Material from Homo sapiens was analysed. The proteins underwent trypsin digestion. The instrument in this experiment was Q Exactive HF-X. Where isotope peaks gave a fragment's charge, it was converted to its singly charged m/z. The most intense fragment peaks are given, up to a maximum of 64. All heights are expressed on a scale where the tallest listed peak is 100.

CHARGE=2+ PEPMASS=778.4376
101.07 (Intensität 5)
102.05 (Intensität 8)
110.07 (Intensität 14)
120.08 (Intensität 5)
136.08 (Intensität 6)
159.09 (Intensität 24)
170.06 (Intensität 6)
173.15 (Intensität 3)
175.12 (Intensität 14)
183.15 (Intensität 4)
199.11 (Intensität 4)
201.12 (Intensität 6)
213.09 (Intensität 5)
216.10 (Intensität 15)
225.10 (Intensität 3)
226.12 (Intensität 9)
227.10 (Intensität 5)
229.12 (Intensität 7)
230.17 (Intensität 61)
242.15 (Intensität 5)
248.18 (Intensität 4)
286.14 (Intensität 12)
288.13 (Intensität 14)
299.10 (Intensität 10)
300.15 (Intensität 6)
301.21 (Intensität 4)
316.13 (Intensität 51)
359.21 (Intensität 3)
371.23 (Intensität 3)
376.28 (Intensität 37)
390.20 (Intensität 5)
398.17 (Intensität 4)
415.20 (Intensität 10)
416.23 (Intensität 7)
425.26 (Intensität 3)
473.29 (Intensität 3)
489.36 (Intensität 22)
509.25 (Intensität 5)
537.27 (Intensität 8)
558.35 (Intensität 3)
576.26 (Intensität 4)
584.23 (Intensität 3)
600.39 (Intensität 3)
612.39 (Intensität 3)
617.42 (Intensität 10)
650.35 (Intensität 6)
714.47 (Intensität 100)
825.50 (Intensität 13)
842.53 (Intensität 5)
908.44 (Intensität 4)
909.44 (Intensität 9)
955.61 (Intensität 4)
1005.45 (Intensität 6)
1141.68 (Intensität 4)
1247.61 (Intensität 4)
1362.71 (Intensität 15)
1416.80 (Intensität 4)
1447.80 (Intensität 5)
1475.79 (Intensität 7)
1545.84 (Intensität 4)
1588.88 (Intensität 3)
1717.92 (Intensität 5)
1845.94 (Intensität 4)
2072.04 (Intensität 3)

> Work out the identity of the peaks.
| m/z | ion |
|---|---|
| 101.07 | imm(Q) |
| 102.05 | imm(E) |
| 159.09 | imm(W) |
| 201.12 | internal EV-CO |
| 226.12 | internal QP |
| 229.12 | internal EV |
| 230.17 | whole tag |
| 242.15 | internal LQ |
| 286.14 | internal VAD |
| 288.13 | a2 |
| 300.15 | internal EVA |
| 316.13 | b2 |
| 376.28 | y1 |
| 415.20 | b3 |
| 489.36 | y2 |
| 600.39 | y3-NH3 |
| 617.42 | y3 |
| 714.47 | y4 |
| 825.50 | y5-NH3 |
| 842.53 | y5 |
| 955.61 | y6 |
| 1141.68 | y8 |

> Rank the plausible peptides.
WEVADLQPQLK[+229.1629]
Confidence: confident

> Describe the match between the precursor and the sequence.
Referenced to the computed m/z of 778.4377, the error is -0.2 ppm.

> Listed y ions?
y1, y2, y3, y4, y5, y6 and y8.